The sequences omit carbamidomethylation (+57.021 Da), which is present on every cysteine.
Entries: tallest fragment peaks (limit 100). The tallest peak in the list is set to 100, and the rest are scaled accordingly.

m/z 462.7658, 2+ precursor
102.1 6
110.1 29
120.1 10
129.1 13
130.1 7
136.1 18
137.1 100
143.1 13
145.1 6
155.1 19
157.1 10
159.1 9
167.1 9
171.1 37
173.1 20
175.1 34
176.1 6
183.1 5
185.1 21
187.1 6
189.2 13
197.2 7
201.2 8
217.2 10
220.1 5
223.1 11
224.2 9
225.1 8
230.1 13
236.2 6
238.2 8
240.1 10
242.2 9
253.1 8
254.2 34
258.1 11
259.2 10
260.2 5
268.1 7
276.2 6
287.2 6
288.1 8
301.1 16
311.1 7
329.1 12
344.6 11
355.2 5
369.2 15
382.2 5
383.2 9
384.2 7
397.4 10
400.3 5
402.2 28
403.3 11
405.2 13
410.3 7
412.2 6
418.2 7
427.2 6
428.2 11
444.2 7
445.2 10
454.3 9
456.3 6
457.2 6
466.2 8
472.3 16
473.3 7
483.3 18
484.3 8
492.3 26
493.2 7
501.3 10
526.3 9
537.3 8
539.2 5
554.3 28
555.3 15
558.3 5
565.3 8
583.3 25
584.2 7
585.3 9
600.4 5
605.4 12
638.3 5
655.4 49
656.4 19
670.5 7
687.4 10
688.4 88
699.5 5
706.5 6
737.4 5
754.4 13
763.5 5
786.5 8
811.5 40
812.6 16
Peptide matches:
1. LGVTANDVK(+8) (prob. 0.99)
Mods: a heavy SILAC label on K9
Chemical formula: C33[13C]6H69N9[15N]2O14
Error: +0.3 ppm
Explained intensity: 33%
Neutral mass: 923.517 Da
Peak assignments:
  137.1 y1-H2O
  655.4 y6
  811.5 y8
  171.1 b2
  254.2 y2
  554.3 y5
  155.1 y1
  656.4 y6+i
  483.3 y4
  812.6 y8+i
  369.2 y3
  143.1 a2
  754.4 y7
  242.2 a3
  537.3 y5-NH3
  236.2 y2-H2O
  737.4 y7-NH3
  539.2 b6-NH3

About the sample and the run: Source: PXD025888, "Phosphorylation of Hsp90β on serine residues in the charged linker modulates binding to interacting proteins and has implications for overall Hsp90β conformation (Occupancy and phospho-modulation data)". Sample from Homo sapiens. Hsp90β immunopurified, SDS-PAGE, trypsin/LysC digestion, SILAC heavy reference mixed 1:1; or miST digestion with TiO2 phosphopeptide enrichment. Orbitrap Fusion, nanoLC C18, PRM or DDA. The data come from Orbitrap Fusion. Low-resolution MS/MS; allow 0.5 m/z on fragment masses.